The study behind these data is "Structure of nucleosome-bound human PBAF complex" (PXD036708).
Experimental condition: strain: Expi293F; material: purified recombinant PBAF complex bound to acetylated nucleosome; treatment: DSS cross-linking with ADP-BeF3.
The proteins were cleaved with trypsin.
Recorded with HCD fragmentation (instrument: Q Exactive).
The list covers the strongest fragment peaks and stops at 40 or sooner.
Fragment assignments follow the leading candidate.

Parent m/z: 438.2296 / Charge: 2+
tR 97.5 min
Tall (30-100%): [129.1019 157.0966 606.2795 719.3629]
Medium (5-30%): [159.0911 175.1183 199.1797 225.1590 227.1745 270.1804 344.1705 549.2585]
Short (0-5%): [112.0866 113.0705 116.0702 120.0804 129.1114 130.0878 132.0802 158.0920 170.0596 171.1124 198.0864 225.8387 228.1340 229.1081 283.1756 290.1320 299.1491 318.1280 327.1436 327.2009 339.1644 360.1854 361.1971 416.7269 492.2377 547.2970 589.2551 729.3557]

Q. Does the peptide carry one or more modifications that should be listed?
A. Yes (carbamylation on the N-terminus).

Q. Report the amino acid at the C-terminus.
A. Arginine, i.e. R.

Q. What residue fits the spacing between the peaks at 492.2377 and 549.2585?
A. That is a gap of 57.0208, so it matches glycine (G) (residue mass 57.0215).

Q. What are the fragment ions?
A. y_1 175.12 | y_2 361.20 | y_3 492.24 | y_4 549.26 | y_5 606.28 | y_6 719.36 | y_6++ 360.19 | b_1 157.10 | b_2 270.18 | b_3 327.20 | y_1-NH3 158.09 | y_2-NH3 344.17 | y_5-NH3 589.26 | a_1 129.10 | internal IG 171.11 | internal IGG 228.13 | internal MW-CO 290.13 | internal MW 318.13 | immonium R-NH3 112.09 | immonium R 129.11 | immonium W 159.09

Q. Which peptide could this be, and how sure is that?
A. [Carbamyl]-IIGGMWR (85%)

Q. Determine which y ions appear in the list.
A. y1, y2, y3, y4, y5 and y6.